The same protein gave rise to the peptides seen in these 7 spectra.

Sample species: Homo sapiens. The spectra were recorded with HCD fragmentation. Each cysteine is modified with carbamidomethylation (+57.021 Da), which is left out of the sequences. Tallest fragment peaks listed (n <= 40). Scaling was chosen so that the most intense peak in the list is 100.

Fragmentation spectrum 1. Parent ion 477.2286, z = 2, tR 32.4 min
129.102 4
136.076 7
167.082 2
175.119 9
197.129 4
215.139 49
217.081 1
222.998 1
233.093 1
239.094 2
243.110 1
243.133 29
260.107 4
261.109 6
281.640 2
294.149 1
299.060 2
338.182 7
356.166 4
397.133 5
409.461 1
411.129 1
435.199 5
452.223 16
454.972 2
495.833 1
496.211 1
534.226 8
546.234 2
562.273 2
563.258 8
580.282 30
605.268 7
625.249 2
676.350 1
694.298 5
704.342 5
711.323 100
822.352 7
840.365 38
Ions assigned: 175.119 is y1 +R; 338.182 is y2 +Y; 452.223 is y3 +N; 580.282 is y4 +Q; 711.323 is y5 +M; 356.166 is y5(2+); 840.365 is y6 +E; 243.133 is b2 +LE; 435.199 is y3-NH3; 562.273 is y4-H2O; 563.258 is y4-NH3; 694.298 is y5-NH3; 822.352 is y6-H2O; 215.139 is a2; 243.110 is QN internal; 260.107 is MQ internal; 136.076 is Imm-Y
Proposed peptide: LEMQNYR (secure, 99%)

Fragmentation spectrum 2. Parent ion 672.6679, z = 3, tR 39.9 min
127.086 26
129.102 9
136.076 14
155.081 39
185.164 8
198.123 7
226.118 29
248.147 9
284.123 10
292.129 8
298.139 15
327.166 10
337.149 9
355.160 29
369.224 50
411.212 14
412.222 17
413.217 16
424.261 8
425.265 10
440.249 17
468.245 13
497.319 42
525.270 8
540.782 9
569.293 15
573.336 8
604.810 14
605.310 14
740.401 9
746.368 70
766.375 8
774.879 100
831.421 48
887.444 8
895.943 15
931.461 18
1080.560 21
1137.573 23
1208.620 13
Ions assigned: 369.224 is y3 +PPR; 497.319 is y4 +K; 740.401 is y6 +QD; 1080.560 is y9 +PGW; 540.782 is y9(2+); 1137.573 is y10 +G; 569.293 is y10(2+); 1208.620 is y11 +A; 604.810 is y11(2+); 746.368 is y14(2+) +PGE; 774.879 is y15(2+) +G; 831.421 is y16(2+) +L; 895.943 is y17(2+) +E; 931.461 is y18(2+) +A; 155.081 is b2 +GP; 226.118 is b3 +A; 355.160 is b4 +E; 468.245 is b5 +L; 525.270 is b6 +G; 337.149 is b4-H2O; 127.086 is a2; 198.123 is a3; 327.166 is a4; 440.249 is a5; 284.123 is PGE internal; 298.139 is PAE internal; 605.310 is y11(2+) M+1
Proposed peptide: GPAELGPGEAGPGWQDKPPR (secure, 99%)

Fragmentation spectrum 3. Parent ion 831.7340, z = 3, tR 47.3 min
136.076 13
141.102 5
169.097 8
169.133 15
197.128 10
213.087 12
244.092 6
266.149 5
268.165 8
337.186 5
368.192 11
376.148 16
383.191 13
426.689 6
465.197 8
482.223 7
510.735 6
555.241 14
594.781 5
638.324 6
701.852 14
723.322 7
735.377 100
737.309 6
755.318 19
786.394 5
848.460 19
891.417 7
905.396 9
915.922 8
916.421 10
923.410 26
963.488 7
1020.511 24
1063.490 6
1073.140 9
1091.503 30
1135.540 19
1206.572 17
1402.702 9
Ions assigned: 638.324 is y5; 735.377 is y6 +P; 368.192 is y6(2+); 848.460 is y7 +I; 963.488 is y8 +D; 1020.511 is y9 +G; 1135.540 is y10 +D; 1206.572 is y11 +A; 1402.702 is y13 +PV; 701.852 is y13(2+); 169.097 is b2 +PA; 266.149 is b3 +P; 482.223 is b5 +TD; 755.318 is b8 +GSE; 923.410 is b10 +PA; 1091.503 is b12 +PA; 594.781 is y11-H2O(2+); 737.309 is b8-H2O; 905.396 is b10-H2O; 141.102 is a2; 169.133 is PV-CO internal; 197.128 is PV internal; 244.092 is ADG internal; 268.165 is APV internal; 337.186 is PAPA internal; 383.191 is PVAD internal; 555.241 is PVADGD internal
Proposed peptide: PAPTDGSEPAPAPVADGDIPSQFTR (secure, 99%)

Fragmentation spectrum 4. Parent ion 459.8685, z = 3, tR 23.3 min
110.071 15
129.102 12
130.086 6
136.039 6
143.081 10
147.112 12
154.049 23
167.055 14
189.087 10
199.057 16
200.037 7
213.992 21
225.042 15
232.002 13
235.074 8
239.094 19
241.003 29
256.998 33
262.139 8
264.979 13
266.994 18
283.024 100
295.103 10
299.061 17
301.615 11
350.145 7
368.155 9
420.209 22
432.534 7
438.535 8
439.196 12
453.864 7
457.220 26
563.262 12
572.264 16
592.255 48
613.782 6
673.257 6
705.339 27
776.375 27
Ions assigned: 147.112 is y1 +K; 262.139 is y2 +D; 420.209 is y4 +GT; 592.255 is y6 +GD; 705.339 is y7 +L; 776.375 is y8 +A; 457.220 is y9(2+) +H; 572.264 is y11(2+) +TE; 235.074 is b2 +SM[Oxidation]; 301.615 is b5(2+) +TEH; 673.257 is b6 +A; 129.102 is y1-H2O; 130.086 is y1-NH3; 563.262 is y11-H2O(2+); 438.535 is precursor-CH4SO(3+); 453.864 is precursor-H2O(3+); 350.145 is TEH-H2O internal; 368.155 is TEH internal; 110.071 is Imm-H
Proposed peptide: SM[Oxidation]TEHALGDGTDK (secure, 99%)

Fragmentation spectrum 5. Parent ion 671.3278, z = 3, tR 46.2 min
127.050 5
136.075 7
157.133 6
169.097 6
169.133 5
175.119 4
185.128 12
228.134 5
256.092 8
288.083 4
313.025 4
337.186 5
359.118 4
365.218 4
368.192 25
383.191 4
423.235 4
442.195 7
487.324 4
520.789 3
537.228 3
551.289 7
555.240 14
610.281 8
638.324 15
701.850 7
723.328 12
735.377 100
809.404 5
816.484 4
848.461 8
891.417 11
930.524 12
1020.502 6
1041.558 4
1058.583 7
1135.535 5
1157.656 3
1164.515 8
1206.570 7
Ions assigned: 175.119 is y1 +R; 423.235 is y3 +FT; 551.289 is y4 +Q; 638.324 is y5 +S; 735.377 is y6 +P; 368.192 is y6(2+); 848.461 is y7 +I; 1020.502 is y9 +GD; 1135.535 is y10 +D; 1206.570 is y11 +A; 701.850 is y13(2+) +PV; 442.195 is b5; 610.281 is b7 +PA; 1164.515 is b13; 127.050 is b2-H2O; 256.092 is b3-H2O; 169.097 is PA internal; 288.083 is DGD internal; 337.186 is PAPA internal; 359.118 is ADGD internal; 365.218 is PAPV internal; 383.191 is PVAD internal; 555.240 is PVADGD internal
Proposed peptide: GSEPAPAPVADGDIPSQFTR (secure, 99%)

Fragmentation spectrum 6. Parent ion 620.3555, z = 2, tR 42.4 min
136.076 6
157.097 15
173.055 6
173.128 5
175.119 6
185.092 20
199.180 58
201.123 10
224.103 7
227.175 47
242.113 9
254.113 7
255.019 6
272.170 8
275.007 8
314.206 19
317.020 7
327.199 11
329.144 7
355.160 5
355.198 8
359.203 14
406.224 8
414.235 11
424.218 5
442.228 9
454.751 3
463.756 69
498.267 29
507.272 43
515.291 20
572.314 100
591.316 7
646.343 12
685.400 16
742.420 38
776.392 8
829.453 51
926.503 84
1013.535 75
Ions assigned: 175.119 is y1 +R; 272.170 is y2 +P; 359.203 is y3 +S; 515.291 is y5 +GV; 572.314 is y6 +G; 685.400 is y7 +I; 742.420 is y8 +G; 829.453 is y9 +S; 926.503 is y10 +P; 463.756 is y10(2+); 1013.535 is y11 +S; 507.272 is y11(2+); 227.175 is b2 +LL; 314.206 is b3 +S; 498.267 is y5-NH3; 406.224 is y9-H2O(2+); 454.751 is y10-H2O(2+); 199.180 is a2; 157.097 is GV internal; 173.128 is LS-CO internal; 185.092 is SP internal; 201.123 is LS internal; 224.103 is PSG-H2O internal; 242.113 is PSG internal; 327.199 is IGGV internal; 329.144 is SPSG internal; 355.198 is PSGI internal
Proposed peptide: LLSPSGIGGVSPR (secure, 99%)

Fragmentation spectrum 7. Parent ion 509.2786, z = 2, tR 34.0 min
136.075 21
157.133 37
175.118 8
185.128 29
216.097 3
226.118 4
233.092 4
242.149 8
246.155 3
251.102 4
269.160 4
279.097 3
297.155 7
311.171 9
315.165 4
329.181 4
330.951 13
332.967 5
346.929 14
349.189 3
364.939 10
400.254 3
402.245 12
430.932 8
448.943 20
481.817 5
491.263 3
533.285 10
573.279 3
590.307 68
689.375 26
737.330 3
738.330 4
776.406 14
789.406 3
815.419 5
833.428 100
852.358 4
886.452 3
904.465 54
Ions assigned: 175.118 is y1 +R; 246.155 is y2 +A; 402.245 is y4 +GV; 533.285 is y5 +M; 590.307 is y6 +G; 689.375 is y7 +V; 776.406 is y8 +S; 833.428 is y9 +G; 904.465 is y10 +A; 185.128 is b2 +IA; 242.149 is b3 +G; 329.181 is b4 +S; 573.279 is y6-NH3; 815.419 is y9-H2O; 886.452 is y10-H2O; 311.171 is b4-H2O; 157.133 is a2; 216.097 is AGS internal; 315.165 is AGSV internal
Proposed peptide: IAGSVGMGVAR (secure, 99%)

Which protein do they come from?
Protein Smaug homolog 2 (SAMD4B, Q5PRF9).

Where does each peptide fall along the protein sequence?
GPAELGPGEAGPGWQDKPPR (177-196), PAPTDGSEPAPAPVADGDIPSQFTR (453-477), GSEPAPAPVADGDIPSQFTR (458-477), LEMQNYR (540-546), IAGSVGMGVAR (560-570), LLSPSGIGGVSPR (590-602), SMTEHALGDGTDK (678-690).

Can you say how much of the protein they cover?
The protein has 694 residues and they cover 89 of them (13%).